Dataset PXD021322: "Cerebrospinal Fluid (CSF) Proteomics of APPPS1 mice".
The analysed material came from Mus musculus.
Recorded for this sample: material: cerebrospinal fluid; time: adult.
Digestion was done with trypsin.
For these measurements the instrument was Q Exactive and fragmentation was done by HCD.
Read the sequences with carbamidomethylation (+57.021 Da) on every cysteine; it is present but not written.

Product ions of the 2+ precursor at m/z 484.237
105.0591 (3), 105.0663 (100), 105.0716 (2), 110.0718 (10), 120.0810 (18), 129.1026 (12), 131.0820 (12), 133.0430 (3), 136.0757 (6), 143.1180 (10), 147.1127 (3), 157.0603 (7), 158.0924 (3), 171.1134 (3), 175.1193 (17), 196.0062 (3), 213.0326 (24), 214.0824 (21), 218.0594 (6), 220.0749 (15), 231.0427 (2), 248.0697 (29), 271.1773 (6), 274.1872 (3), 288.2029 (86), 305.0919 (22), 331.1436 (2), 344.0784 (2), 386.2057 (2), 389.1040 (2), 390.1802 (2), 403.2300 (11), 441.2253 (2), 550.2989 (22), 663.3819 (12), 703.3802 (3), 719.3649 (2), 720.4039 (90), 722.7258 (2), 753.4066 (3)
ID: SCGLFDLR (0.99)
PTMs: only the fixed ones
Formula: C41H66N12O13S
Matched intensity: 62%
Measured neutral mass: 966.459 Da
Fragment assignments: 720.4039 (y(6)), 288.2029 (y(2)), 248.0697 (b(2)), 305.0919 (b(3)), 550.2989 (y(4)), 120.0810 (immonium F), 175.1193 (y(1)), 220.0749 (a(2)), 663.3819 (y(5)), 403.2300 (y(3)), 143.1180 (internal GL-CO), 218.0594 (internal CG), 271.1773 (y(2)-NH3), 133.0430 (immonium C(cam)), 158.0924 (y(1)-NH3), 171.1134 (internal GL), 703.3802 (y(6)-NH3), 386.2057 (y(3)-NH3), 331.1436 (internal CGL)